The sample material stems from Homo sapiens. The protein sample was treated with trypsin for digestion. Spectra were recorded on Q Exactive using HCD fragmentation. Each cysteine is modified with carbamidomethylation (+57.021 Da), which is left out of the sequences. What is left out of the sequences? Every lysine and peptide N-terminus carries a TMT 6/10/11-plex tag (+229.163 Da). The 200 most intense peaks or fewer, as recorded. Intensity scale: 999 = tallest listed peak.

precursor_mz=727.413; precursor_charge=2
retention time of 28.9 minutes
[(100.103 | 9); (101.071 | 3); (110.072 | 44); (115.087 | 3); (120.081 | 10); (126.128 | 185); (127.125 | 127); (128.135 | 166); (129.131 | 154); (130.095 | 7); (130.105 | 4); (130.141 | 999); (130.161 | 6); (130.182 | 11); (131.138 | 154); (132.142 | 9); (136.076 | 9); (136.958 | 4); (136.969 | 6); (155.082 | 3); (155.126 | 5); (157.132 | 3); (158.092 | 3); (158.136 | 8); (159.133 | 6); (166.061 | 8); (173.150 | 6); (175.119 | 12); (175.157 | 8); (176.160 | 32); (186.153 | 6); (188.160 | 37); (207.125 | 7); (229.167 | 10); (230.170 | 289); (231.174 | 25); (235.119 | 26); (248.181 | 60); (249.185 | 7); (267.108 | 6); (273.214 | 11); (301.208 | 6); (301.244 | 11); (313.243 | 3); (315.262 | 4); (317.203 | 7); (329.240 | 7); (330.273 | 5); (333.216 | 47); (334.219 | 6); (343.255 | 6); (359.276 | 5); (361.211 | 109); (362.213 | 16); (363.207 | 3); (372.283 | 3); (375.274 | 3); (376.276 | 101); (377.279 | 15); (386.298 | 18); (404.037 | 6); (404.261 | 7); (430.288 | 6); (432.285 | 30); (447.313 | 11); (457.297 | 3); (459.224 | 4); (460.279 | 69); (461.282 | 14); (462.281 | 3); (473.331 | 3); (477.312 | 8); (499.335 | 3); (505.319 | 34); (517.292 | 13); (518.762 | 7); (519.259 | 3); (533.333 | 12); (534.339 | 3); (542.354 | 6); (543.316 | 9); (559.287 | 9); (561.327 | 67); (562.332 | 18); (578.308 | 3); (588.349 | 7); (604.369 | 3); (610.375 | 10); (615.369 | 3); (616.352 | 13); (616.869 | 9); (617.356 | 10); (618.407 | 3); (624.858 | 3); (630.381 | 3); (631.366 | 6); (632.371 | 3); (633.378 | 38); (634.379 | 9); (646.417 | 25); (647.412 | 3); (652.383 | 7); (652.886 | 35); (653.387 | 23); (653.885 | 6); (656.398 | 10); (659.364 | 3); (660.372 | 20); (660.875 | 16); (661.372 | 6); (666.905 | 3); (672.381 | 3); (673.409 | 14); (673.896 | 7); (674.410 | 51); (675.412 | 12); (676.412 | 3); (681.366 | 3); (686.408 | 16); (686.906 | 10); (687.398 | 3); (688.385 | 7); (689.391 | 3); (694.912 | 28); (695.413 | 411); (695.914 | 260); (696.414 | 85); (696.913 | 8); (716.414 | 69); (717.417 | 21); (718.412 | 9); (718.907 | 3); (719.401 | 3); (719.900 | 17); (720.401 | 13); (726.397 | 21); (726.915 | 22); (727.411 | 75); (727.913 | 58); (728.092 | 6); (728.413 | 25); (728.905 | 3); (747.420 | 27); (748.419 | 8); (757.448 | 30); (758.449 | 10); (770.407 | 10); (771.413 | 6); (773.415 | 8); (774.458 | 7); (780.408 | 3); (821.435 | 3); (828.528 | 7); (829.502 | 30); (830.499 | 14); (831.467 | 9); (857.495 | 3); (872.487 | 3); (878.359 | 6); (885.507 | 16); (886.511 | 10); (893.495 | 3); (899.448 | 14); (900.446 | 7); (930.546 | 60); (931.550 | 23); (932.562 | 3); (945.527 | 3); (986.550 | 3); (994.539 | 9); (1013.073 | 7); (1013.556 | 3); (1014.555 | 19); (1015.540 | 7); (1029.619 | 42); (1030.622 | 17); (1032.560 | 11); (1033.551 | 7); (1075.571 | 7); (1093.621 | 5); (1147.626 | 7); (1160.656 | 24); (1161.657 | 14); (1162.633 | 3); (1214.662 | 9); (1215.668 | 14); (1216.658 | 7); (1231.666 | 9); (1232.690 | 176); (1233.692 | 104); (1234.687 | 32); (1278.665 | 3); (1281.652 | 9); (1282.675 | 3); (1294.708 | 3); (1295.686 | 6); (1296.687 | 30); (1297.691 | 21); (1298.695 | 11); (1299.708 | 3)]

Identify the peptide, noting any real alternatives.
MVTLM[Oxidation]QEK - high

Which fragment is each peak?
- y_1, 376.28
- y_2, 505.32
- y_3, 633.38
- y_4, 780.41
- y_5, 893.50
- y_6, 994.54
- y_7, 1093.62
- b_1, 361.21
- b_2, 460.28
- b_3, 561.33
- b_4, 674.41
- y_3-18, 615.37
- y_3-17, 616.35
- y_4-64, 716.41
- y_5-64, 829.50
- y_6-64, 930.55
- y_7-64, 1029.62
- b_3-18, 543.32
- b_4-18, 656.40
- b_5-64, 757.45
- b_6-64, 885.51
- b_7-64, 1014.56
- a_1, 333.22
- a_2, 432.29
- a_3, 533.33
- a_4, 646.42
- parent-64^2, 695.41
- parent^2, 727.41
- Imm-Q, 101.07
- whole tag, 230.17
- reporter, 126.13
- reporter, 127.13
- reporter, 128.14
- reporter, 129.13
- reporter, 130.14
- reporter, 131.14
- reporter iso1, 132.14
- whole tag iso1, 231.17
- a_1 iso1, 334.22
- b_1 iso1, 362.21
- y_1 iso1, 377.28
- b_2 iso1, 461.28
- a_3 iso1, 534.34
- b_3 iso1, 562.33
- y_3-17 iso1, 617.36
- y_3 iso1, 634.38
- b_4 iso1, 675.41
- b_4 iso2, 676.41
- parent-64^2 iso1, 695.91
- parent-64^2 iso2, 696.41
- parent-64^2 iso3, 696.91
- y_4-64 iso1, 717.42
- parent^2 iso1, 727.91
- parent^2 iso2, 728.41
- b_5-64 iso1, 758.45
- y_5-64 iso1, 830.50
- b_6-64 iso1, 886.51
- y_6-64 iso1, 931.55
- y_7-64 iso1, 1030.62

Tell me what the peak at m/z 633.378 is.
What appears at m/z 633.378 is y_3, namely the last 3 residues (QEK), charge 1+.